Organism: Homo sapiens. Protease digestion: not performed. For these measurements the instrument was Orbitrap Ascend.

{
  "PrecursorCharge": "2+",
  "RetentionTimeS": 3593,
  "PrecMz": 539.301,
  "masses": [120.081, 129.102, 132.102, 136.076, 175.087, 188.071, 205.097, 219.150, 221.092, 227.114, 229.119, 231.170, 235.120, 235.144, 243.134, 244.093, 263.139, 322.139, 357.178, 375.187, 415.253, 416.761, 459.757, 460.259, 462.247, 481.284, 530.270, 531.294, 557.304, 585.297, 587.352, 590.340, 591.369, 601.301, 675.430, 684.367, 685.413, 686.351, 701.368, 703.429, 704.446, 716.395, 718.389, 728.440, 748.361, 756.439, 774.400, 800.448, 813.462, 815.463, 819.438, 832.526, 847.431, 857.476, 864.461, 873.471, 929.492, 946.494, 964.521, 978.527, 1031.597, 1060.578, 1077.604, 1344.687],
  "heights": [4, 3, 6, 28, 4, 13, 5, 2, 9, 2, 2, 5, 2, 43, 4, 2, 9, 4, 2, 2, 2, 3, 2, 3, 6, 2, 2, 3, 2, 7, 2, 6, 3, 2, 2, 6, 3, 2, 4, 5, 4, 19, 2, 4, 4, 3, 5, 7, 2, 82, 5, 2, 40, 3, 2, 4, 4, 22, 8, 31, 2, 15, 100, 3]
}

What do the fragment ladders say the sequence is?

Precursor (2+) at m/z 539.301: neutral mass 1076.587 Da.

From a start of water plus a proton (19.018), the y ions read from the C-terminal end:
y1 132.102: +113.084 = L/I
y2 231.170: +99.068 = V
y 587.352: +356.182 = a gap, not read here
y 716.395: +129.043 = E
y 815.463: +99.068 = V
y 978.527: +163.064 = Y
Step from the last y ion to MH+: 99.07 = V

Here is the b series, read from the N-terminus and starting from a proton (1.007):
b2 263.139: +262.132 = a gap (could be V + Y, in either order)
b 718.389: +455.250 = a gap, not read here
b 847.431: +129.042 = E
b 946.494: +99.063 = V
How far from the last b ion to MH+ minus water? 113.09 = L/I

Between the cleavages of b 718.389 and y 587.352, by the precursor mass: 227.14 = a gap (could be A + R, or L/I + N, or Q + V, in either order)

That gives VYVE<gap 227.14>EVL; these steps do not settle the rest. L = Leu or Ile.

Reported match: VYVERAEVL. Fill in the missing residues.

Gap 227.14 -> RA (227.138)
Its calculated mass is 1076.587 Da, and the precursor gives 1076.587.

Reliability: very strong
Fragment assignments: 132.102 -> y1 | 231.170 -> y2 | 587.352 -> y5 | 716.395 -> y6 | 815.463 -> y7 | 978.527 -> y8 | 263.139 -> b2 | 718.389 -> b6 | 847.431 -> b7 | 946.494 -> b8 | 701.368 -> b6-17 | 235.144 -> a2 | 819.438 -> a7 | 229.119 -> VE internal | 136.076 -> immonium Y